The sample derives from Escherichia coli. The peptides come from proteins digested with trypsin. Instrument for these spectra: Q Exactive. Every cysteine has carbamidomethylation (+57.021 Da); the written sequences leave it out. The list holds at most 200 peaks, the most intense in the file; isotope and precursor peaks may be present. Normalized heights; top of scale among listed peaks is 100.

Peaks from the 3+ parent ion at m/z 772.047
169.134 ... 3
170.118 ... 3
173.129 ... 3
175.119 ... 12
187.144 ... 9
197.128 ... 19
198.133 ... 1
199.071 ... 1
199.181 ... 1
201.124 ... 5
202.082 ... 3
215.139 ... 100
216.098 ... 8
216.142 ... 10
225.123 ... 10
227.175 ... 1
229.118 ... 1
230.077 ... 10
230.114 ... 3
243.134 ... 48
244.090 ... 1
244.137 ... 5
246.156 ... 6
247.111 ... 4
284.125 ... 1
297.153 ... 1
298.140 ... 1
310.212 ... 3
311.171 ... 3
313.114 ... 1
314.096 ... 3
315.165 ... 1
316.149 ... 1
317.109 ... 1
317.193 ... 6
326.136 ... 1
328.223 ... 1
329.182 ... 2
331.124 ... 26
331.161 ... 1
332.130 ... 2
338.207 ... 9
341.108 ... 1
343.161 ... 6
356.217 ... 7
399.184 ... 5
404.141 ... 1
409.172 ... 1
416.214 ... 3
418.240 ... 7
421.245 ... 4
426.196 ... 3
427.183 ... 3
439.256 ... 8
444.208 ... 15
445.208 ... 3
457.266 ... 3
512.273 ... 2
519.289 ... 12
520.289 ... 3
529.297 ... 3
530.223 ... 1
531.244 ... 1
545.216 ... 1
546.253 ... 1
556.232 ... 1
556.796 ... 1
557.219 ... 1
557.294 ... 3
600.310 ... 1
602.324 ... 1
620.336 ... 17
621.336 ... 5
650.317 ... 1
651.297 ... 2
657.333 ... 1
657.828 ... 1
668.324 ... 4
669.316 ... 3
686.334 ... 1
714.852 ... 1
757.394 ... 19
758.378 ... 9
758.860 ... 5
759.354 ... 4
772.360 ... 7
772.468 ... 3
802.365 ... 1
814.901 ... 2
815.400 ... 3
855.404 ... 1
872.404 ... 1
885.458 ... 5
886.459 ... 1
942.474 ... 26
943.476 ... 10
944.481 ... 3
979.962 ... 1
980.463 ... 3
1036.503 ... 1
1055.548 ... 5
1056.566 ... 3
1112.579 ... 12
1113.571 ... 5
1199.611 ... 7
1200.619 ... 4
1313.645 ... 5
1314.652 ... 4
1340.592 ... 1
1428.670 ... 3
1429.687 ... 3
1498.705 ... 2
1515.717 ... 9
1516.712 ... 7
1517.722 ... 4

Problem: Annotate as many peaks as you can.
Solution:
- y1+ +R, 175.119
- y2+ +A, 246.156
- y3+ +A, 317.193
- y4+ +T, 418.240
- y5+ +T, 519.289
- y6+ +T, 620.336
- y7+ +H, 757.394
- y8+ +Q, 885.458
- y9+ +G, 942.474
- y10+ +L, 1055.548
- y11+ +G, 1112.579
- y11++, 556.796
- y12+ +S, 1199.611
- y12++, 600.310
- y13+ +N, 1313.645
- y13++, 657.333
- y14+ +D, 1428.670
- y15+ +S, 1515.717
- y16++ +I, 814.901
- y19++ +TND, 979.962
- y20++ +L, 1036.503
- b2+ +EI, 243.134
- b3+ +L, 356.217
- b4+ +T, 457.266
- b6+ +ND, 686.334
- y6-H2O+, 602.324
- b2-H2O+, 225.123
- b3-H2O+, 338.207
- b4-H2O+, 439.256
- b6-H2O+, 668.324
- a2+, 215.139
- a3+, 328.223
- internal-IS-CO, 173.129
- internal-IL-CO, 199.181
- internal-IS, 201.124
- internal-NS, 202.082
- internal-TN, 216.098
- internal-IL, 227.175
- internal-DI, 229.118
- internal-ND, 230.077
- internal-DIS-H2O, 298.140
- internal-LTN-H2O, 311.171
- internal-TND-H2O, 313.114
- internal-SGLG, 315.165
- internal-DIS, 316.149
- internal-SDN, 317.109
- internal-LTN, 329.182
- internal-TND, 331.124
- internal-NDI, 343.161
- internal-SDNS, 404.141
- internal-LTND, 444.208
- a2+ isotope, 216.142
- b2+ isotope, 244.137
- internal-TND isotope, 332.130
- internal-LTND isotope, 445.208
- y5+ isotope, 520.289
- y6+ isotope, 621.336
- y16++ isotope, 815.400
- y8+ isotope, 886.459
- y9+ isotope, 943.476
- y9+ 2nd isotope, 944.481
- y19++ isotope, 980.463
- y12+ isotope, 1200.619
- y13+ isotope, 1314.652
- y15+ isotope, 1516.712
- y15+ 2nd isotope, 1517.722

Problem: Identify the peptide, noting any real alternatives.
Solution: EILTNDISDNSGLGQHTTTAAR
Assignment confidence: very strong

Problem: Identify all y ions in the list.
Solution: y1, y2, y3, y4, y5, y6, y7, y8, y9, y10, y11, y12, y13, y14, y15, y16, y19 and y20.